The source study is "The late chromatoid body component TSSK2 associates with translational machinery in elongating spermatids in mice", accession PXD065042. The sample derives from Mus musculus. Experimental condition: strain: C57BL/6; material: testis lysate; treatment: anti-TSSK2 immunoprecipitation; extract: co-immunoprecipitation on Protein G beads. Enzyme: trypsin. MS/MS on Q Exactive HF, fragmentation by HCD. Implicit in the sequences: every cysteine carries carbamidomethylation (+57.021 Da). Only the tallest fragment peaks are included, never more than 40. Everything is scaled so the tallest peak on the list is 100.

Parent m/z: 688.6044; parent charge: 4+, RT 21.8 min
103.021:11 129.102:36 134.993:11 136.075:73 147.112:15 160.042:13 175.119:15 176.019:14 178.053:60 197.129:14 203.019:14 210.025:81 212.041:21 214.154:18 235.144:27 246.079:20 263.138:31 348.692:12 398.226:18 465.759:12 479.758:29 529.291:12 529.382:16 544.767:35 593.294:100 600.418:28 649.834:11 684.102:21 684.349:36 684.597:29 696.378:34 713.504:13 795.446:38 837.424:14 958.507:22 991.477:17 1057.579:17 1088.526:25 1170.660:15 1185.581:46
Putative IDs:
1. QLALEEQHEREGSGDEETLALLKR: fairly high
Chemical formula: C115H191N35O43
Calculated mass: 2750.3835 Da
Precursor error: +1.8 ppm
Explained intensity: 15%
Bonds covered: 6 of 23
Source protein: HECT domain E3 ubiquitin protein ligase 4 (Hectd4, E9Q2E4)
Precursor neutral mass: 2750.388 Da
What each peak is: 175.119: y1, 214.154: a2, 529.382: y4, 600.418: y5, 684.102: parent-H2O⁴⁺, 684.349: b6, 713.504: y6, 837.424: y22³⁺